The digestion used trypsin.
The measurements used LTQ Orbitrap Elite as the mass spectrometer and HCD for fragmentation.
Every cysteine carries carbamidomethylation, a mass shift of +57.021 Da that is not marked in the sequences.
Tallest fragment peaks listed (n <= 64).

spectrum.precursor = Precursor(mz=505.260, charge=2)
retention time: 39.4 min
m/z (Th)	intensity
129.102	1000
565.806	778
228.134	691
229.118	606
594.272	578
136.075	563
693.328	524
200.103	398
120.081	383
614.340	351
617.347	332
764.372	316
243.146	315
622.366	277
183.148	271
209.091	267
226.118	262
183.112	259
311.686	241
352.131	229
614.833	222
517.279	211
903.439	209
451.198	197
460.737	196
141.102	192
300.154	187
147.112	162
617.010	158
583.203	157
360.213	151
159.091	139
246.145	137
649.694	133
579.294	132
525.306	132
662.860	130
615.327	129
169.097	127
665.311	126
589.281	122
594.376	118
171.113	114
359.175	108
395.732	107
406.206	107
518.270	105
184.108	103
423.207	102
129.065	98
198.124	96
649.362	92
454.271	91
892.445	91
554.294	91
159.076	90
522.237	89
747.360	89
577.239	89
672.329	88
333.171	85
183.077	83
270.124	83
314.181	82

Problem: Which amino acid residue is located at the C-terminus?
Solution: V = valine.

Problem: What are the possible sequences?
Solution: NKYGMVAQV [near certain, 99%]

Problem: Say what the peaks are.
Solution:
136.075,Imm-Y
226.118,b2-NH3
228.134,y2-H2O
229.118,y2-NH3
243.146,b2
246.145,y2
300.154,y3-NH3
352.131,internal YGM
359.175,internal GMVA
406.206,b3
451.198,internal YGMV
577.239,b5-NH3
594.272,b5
693.328,b6
747.360,b7-NH3
764.372,b7
892.445,b8

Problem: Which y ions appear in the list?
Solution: y2.

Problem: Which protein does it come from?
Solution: Apolipoprotein B-100 (APOB, P04114), residues 274 to 282.

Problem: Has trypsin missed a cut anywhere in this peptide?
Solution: 1 in total, after K2.

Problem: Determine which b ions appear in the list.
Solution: b2, b3, b5, b6, b7 and b8.